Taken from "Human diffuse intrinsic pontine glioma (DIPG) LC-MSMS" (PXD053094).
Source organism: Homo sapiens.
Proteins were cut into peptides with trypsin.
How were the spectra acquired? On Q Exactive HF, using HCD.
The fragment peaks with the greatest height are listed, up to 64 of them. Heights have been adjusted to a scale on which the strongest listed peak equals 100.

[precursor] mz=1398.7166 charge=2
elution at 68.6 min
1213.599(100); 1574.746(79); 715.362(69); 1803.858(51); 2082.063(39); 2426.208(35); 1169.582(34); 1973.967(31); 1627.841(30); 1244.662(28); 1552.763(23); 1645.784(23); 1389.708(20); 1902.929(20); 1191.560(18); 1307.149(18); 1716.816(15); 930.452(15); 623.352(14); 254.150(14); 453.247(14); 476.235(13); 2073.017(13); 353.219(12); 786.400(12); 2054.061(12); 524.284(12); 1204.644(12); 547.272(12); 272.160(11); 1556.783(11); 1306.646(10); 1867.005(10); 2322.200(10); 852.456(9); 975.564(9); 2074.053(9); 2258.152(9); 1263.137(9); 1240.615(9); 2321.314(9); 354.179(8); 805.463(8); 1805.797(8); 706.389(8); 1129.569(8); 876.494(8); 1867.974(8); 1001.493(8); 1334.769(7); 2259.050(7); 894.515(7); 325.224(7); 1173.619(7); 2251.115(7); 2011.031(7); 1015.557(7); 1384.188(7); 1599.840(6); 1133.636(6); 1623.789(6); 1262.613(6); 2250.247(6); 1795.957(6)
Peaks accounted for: none
Match: unassigned